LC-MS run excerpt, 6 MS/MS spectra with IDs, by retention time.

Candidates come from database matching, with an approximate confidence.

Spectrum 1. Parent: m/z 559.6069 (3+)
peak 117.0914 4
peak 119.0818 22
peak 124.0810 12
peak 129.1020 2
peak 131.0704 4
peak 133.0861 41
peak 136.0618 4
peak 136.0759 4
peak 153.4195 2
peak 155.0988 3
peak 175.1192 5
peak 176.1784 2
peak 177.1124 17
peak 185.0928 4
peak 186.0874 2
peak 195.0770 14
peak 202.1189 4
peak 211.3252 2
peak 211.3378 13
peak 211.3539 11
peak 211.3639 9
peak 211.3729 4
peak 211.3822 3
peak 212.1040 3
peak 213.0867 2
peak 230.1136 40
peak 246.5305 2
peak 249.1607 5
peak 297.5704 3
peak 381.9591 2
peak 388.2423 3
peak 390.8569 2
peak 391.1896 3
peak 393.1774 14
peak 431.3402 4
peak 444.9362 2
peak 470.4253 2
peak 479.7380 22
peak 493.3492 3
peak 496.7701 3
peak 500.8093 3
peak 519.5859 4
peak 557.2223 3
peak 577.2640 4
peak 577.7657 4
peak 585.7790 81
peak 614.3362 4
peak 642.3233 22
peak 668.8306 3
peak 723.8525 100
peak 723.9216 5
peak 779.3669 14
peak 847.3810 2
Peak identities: 175.1192 (y1 +R), 388.2423 (y3 +RG), 614.3362 (y5 +PE), 479.7380 (y8++ +QSE), 585.7790 (y10++ +PD), 642.3233 (y11++ +L), 723.8525 (y12++ +Y), 230.1136 (b2 +TQ), 393.1774 (b3 +Y), 577.2640 (y10-NH3++), 779.3669 (y13-NH3++), 212.1040 (b2-H2O), 213.0867 (b2-NH3), 202.1189 (a2), 557.2223 (internal-PDQSE), 136.0759 (immonium Y), 577.7657 (y10-NH3++ M+1)
Candidates:
1. TQYLPDQSEPERGR via the M+1 peak [high]
Mods: none; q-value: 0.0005; Taxon: Cupriavidus necator

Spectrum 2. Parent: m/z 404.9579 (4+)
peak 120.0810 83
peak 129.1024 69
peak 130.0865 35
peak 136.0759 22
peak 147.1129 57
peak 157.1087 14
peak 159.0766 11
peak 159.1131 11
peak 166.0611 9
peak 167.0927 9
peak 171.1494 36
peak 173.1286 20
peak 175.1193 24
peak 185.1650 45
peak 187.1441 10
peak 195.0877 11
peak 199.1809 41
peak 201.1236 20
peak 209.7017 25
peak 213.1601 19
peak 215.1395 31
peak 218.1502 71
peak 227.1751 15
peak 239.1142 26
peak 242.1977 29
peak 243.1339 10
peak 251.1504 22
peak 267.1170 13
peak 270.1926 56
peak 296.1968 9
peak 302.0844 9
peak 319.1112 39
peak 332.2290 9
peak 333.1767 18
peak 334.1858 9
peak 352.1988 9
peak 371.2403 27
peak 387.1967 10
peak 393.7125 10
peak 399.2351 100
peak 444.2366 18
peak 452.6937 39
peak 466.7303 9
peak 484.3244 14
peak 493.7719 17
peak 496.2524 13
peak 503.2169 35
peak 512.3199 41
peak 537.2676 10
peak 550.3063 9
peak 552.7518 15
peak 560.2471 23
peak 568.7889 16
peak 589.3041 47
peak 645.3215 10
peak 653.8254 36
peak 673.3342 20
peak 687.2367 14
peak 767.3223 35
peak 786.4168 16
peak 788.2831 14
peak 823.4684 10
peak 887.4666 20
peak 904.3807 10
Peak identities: 147.1129 (y1 +K), 218.1502 (y2 +A), 333.1767 (y3 +D), 167.0927 (y3++), 537.2676 (y5 +GF), 767.3223 (y7 +DD), 904.3807 (y8 +H), 452.6937 (y8++), 503.2169 (y9++ +T), 552.7518 (y10++ +V), 270.1926 (b2 +RI), 399.2351 (b3 +E), 512.3199 (b4 +L), 568.7889 (b10++), 129.1024 (y1-H2O), 130.0865 (y1-NH3), 201.1236 (y2-NH3), 242.1977 (a2), 371.2403 (a3), 484.3244 (a4), 185.1650 (internal-LV-CO), 213.1601 (internal-LV), 215.1395 (internal-IE-CO), 239.1142 (internal-TH), 243.1339 (internal-IE), 120.0810 (immonium F)
Candidates:
1. RIELVTHDDGFDAK via the M+1 peak [high]
Mods: none; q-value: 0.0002; Taxon: Cupriavidus necator

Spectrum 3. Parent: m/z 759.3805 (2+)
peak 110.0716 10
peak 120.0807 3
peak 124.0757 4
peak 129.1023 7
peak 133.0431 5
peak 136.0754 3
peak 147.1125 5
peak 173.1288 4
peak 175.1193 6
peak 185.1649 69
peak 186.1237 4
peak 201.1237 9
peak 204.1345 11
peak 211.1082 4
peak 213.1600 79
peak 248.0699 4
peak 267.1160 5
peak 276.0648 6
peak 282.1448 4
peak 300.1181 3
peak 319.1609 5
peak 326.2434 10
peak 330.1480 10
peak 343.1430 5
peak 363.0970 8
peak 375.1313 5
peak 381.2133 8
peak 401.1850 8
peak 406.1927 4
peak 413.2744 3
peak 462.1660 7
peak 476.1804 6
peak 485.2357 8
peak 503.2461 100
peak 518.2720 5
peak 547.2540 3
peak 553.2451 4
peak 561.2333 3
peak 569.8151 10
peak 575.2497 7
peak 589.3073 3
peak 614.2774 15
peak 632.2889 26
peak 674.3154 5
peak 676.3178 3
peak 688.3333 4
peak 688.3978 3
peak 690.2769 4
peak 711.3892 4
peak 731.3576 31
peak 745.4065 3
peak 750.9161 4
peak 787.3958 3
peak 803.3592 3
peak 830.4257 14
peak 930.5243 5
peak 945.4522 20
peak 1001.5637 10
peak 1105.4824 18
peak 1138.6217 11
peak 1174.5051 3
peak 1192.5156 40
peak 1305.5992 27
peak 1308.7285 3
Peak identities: 147.1125 (y1 +K), 204.1345 (y2 +G), 319.1609 (y3 +D), 406.1927 (y4 +S), 503.2461 (y5 +P), 632.2889 (y6 +E), 731.3576 (y7 +V), 830.4257 (y8 +V), 945.4522 (y9 +D), 1105.4824 (y10 +C(+57.02)), 553.2451 (y10++), 1192.5156 (y11 +S), 1305.5992 (y12 +L), 213.1600 (b2 +LV), 326.2434 (b3 +L), 413.2744 (b4 +S), 688.3333 (b6 +C(+57.02)D), 787.3958 (b7 +V), 129.1023 (y1-H2O), 186.1237 (y2-H2O), 485.2357 (y5-H2O), 614.2774 (y6-H2O), 1174.5051 (y11-H2O), 185.1649 (a2), 173.1288 (internal-LS-CO), 201.1237 (internal-LS), 248.0699 (internal-SC(+57.02)), 276.0648 (internal-C(+57.02)D), 300.1181 (internal-PSD), 363.0970 (internal-SC(+57.02)D), 375.1313 (internal-C(+57.02)DV), 462.1660 (internal-SC(+57.02)DV), 476.1804 (internal-LSC(+57.02)D), 133.0431 (immonium C(cam))
Candidates:
1. LVLSC(+57.02)DVVEPSDGK [high]
Mods: carbamidomethylation on C5; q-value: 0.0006; Taxon: Cupriavidus necator

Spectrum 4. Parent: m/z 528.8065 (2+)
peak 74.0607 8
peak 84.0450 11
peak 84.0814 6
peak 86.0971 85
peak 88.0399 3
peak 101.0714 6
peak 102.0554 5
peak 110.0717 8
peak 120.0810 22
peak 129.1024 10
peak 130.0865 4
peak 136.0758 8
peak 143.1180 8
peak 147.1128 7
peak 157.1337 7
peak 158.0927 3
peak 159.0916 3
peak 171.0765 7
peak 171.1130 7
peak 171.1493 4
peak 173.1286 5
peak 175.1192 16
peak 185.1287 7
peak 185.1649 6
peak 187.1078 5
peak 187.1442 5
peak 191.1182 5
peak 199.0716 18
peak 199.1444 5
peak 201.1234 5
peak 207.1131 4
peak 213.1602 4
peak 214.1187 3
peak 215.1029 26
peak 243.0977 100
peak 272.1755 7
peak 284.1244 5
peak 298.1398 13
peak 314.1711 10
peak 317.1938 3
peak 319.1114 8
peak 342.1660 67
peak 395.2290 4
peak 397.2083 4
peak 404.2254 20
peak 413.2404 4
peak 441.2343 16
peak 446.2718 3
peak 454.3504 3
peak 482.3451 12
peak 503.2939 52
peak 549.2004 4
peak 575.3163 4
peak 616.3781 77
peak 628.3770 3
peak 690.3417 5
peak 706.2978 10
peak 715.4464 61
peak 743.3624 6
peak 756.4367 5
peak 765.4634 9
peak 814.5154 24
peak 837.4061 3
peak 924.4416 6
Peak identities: 175.1192 (y1 +R), 317.1938 (y3 +AA), 404.2254 (y4 +S), 503.2939 (y5 +V), 616.3781 (y6 +I), 715.4464 (y7 +V), 814.5154 (y8 +V), 243.0977 (b2 +(+26.02)-TD), 342.1660 (b3 +V), 441.2343 (b4 +V), 158.0927 (y1-NH3), 215.1029 (a2), 314.1711 (a3), 413.2404 (a4), 171.1493 (internal-VV-CO), 185.1649 (internal-VI-CO), 187.1078 (internal-VS), 199.1444 (internal-VV), 213.1602 (internal-VI), 74.0607 (immonium T), 86.0971 (immonium L/I), 88.0399 (immonium D)
Candidates:
1. (+26.02)-TDVVIVSAAR [fairly high]
Mods: an acetaldehyde adduct on the N-terminus; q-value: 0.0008; Taxon: Cupriavidus necator

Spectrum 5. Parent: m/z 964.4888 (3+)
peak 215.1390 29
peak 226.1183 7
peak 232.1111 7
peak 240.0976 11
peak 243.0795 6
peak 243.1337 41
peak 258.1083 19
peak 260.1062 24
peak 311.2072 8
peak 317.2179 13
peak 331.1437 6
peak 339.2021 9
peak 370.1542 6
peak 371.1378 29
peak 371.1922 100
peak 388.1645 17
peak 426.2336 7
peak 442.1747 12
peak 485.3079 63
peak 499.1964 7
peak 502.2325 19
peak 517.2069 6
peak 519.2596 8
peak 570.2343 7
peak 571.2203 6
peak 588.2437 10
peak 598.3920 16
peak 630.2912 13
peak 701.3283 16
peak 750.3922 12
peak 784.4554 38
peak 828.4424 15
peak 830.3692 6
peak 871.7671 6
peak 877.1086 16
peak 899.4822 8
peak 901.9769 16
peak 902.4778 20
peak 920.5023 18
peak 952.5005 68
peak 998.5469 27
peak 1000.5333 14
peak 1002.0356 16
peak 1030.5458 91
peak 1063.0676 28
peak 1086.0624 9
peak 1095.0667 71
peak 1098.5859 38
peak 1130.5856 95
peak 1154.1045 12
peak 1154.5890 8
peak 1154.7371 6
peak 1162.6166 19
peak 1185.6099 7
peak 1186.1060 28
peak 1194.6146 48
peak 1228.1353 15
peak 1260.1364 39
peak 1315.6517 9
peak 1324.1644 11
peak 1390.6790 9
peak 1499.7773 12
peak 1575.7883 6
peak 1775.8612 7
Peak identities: 317.2179 (y3 +GIK), 485.3079 (y5 +PA), 598.3920 (y6 +L), 784.4554 (y8 +GE), 899.4822 (y9 +D), 1000.5333 (y10 +T), 1499.7773 (y15), 750.3922 (y15++), 828.4424 (y16++ +R), 901.9769 (y17++ +F), 952.5005 (y18++ +T), 1002.0356 (y19++ +V), 1030.5458 (y20++ +G), 1095.0667 (y21++ +E), 1130.5856 (y22++ +A), 1194.6146 (y23++ +Q), 1260.1364 (y24++ +M), 1324.1644 (y25++ +Q), 243.1337 (b2 +IE), 371.1922 (b3 +Q), 502.2325 (b4 +M), 630.2912 (b5 +Q), 701.3283 (b6 +A), 830.3692 (b7 +E), 1390.6790 (b12), 920.5023 (y18-CH4SO++), 998.5469 (y20-CH4SO++), 1063.0676 (y21-CH4SO++), 1086.0624 (y21-H2O++), 1098.5859 (y22-CH4SO++), 1162.6166 (y23-CH4SO++), 1185.6099 (y23-H2O++), 1186.1060 (y23-NH3++), 1228.1353 (y24-CH4SO++), 215.1390 (a2), 226.1183 (internal-PAG), 232.1111 (internal-QM-CO), 240.0976 (internal-EQ-H2O), 258.1083 (internal-EQ), 260.1062 (internal-QM), 331.1437 (internal-MQA), 339.2021 (internal-LPAG), 388.1645 (internal-QMQ), 517.2069 (internal-EQMQ), 902.4778 (y17++ M+1)
Candidates:
1. IEQMQAEGVTFRPGVM(+15.99)VTDGELPAGIK via the M+2 peak [high]
Mods: oxidation on M16; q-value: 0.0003; Taxon: Cupriavidus necator

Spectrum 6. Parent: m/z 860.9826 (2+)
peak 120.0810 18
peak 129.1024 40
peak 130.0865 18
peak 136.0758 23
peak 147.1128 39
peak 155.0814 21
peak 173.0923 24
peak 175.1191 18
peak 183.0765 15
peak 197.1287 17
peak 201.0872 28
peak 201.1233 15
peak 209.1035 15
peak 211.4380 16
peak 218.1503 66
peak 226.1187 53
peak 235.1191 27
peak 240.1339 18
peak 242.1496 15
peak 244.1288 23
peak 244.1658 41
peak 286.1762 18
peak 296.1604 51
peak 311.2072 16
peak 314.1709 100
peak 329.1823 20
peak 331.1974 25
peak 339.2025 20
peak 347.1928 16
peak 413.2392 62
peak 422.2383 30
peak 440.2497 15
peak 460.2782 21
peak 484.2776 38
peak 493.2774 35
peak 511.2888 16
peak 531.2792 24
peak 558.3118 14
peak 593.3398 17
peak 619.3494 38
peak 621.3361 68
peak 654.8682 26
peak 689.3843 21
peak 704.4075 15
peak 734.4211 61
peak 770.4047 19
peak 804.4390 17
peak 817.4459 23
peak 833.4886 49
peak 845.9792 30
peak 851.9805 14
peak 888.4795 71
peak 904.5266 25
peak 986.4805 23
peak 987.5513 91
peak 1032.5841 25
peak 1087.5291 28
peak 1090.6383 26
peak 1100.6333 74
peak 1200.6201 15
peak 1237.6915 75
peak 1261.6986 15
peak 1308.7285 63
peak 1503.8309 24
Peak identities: 147.1128 (y1 +K), 218.1503 (y2 +A), 347.1928 (y3 +E), 460.2782 (y4 +L), 689.3843 (y6 +TQ), 817.4459 (y7 +Q), 888.4795 (y8 +A), 987.5513 (y9 +V), 1100.6333 (y10 +L), 1237.6915 (y11 +H), 619.3494 (y11++), 1308.7285 (y12 +A), 654.8682 (y12++), 704.4075 (y13++ +V), 201.0872 (b2 +(+26.02)-SS), 314.1709 (b3 +L), 413.2392 (b4 +V), 484.2776 (b5 +A), 621.3361 (b6 +H), 734.4211 (b7 +L), 833.4886 (b8 +V), 904.5266 (b9 +A), 1032.5841 (b10 +Q), 1261.6986 (b12 +TQ), 1503.8309 (b14 +LE), 129.1024 (y1-H2O), 130.0865 (y1-NH3), 201.1233 (y2-NH3), 329.1823 (y3-H2O), 183.0765 (b2-H2O), 296.1604 (b3-H2O), 558.3118 (b11-H2O++), 173.0923 (a2), 286.1762 (a3), 593.3398 (a6), 851.9805 (p-H2O++), 209.1035 (internal-AH), 242.1496 (internal-QL)
Candidates:
1. (+26.02)-SSLVAHLVAQTQLEAK [fairly high]
Mods: an acetaldehyde adduct on the N-terminus; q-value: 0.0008; Taxon: Cupriavidus necator

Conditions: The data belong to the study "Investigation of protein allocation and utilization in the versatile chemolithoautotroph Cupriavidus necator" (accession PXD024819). Sample origin: Cupriavidus necator H16. The digest was prepared with trypsin. Run on Q Exactive HF, fragmented with HCD.